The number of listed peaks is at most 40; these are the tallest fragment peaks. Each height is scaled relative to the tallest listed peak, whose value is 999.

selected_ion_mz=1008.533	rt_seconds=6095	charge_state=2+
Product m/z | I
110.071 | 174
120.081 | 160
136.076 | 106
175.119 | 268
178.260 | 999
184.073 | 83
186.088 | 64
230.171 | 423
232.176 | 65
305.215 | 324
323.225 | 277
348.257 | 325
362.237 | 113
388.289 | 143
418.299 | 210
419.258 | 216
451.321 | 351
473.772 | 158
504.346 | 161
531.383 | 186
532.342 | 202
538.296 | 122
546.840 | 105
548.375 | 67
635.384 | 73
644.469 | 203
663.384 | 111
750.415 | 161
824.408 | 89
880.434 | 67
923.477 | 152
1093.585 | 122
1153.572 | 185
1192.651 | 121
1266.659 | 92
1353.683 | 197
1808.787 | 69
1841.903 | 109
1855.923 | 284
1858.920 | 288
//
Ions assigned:
m/z 175.119: y1
m/z 824.408: y6
m/z 923.477: y7
m/z 1153.572: y9
m/z 1266.659: y10
m/z 1353.683: y11
m/z 362.237: b1
m/z 419.258: b2
m/z 532.342: b3
m/z 663.384: b4
m/z 750.415: b5
m/z 1093.585: b8
m/z 1192.651: b9
m/z 504.346: a3
m/z 635.384: a4
m/z 136.076: imm(Y)
m/z 305.215: intact tag
Plausible peptides: {"[TMTpro]-GGIMSLTEVYC[Carbamidomethyl]LVNR": "99%"}
Molecular formula: C81[13C]7H147N21[15N]2O26S2; Monoisotopic mass: 2015.0505 Da; Intensity explained: 35%; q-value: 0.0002; Residues the ladder does not order: T7-E8, Y10-N14

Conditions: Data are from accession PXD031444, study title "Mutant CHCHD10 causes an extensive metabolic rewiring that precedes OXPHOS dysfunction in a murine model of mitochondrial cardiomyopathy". Sampled organism(s): Mus musculus. The sample: material: heart. The sample was digested using trypsin. Fragmentation was carried out by HCD, with Orbitrap Fusion Lumos as the instrument.